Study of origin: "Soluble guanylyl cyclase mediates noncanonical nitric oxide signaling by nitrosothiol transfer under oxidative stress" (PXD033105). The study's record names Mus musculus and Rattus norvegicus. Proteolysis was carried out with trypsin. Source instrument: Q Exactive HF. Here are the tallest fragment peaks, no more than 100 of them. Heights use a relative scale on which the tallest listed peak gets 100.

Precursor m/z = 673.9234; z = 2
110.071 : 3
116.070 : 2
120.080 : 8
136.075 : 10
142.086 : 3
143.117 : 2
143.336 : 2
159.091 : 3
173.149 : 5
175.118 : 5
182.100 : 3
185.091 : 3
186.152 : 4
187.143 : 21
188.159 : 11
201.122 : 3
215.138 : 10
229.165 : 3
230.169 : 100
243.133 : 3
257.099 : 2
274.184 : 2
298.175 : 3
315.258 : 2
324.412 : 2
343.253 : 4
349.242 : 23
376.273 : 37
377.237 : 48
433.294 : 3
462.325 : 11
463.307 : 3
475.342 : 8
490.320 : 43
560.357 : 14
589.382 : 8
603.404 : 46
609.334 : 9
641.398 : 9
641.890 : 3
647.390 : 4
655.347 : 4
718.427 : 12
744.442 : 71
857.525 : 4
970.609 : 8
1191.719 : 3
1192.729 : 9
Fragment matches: 120.080 = immonium F | 185.091 = internal PS | 230.169 = tag ion | 298.175 = internal IPS | 349.242 = a1 | 376.273 = y1 | 377.237 = b1 | 462.325 = a2 | 463.307 = y2 | 490.320 = b2 | 560.357 = y3 | 603.404 = b3 | 647.390 = y4 | 744.442 = y5 | 857.525 = y6 | 970.609 = y7
Peptide call: [+229.1629]-FLIPSPSK[+229.1629]
Certainty: confident
Mods: a TMT 6/10/11-plex tag on the N-terminus and a TMT 6/10/11-plex tag on K8 | Molecular formula: C59[13C]8H109N11[15N]2O15 | Calculated mass: 1345.8375 Da | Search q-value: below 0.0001 | Precursor neutral mass: 1345.832 Da | Order not shown by the fragments: none